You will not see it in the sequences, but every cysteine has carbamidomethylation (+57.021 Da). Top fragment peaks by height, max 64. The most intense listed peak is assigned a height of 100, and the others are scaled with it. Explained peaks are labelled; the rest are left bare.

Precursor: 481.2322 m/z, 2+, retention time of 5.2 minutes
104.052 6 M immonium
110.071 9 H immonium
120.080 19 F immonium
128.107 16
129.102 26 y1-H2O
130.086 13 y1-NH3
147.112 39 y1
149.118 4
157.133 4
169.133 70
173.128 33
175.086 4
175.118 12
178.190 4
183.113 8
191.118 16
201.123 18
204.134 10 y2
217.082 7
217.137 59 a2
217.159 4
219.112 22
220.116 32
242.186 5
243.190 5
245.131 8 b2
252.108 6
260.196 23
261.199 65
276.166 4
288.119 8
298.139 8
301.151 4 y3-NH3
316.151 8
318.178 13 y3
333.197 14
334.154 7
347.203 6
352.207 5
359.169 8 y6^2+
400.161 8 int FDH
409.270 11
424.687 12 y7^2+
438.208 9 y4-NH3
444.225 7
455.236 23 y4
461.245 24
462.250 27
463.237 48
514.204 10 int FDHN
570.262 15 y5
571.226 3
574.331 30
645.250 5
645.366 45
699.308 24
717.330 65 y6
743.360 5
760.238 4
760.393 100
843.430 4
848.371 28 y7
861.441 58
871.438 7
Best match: LMFDHNGK
Certainty: 99%
Also possible: none in contention
PTMs: none
Formula: C42H64N12O12S
Calculated monoisotopic mass: 960.4487 Da
Mass error: +1.2 ppm
Cleavages seen: 7 of 7
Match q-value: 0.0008
Order taken from the database: none

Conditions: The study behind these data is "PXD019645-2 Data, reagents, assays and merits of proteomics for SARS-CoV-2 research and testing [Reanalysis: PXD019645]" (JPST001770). Digestion: trypsin. Analysis was carried out on Orbitrap Fusion Lumos.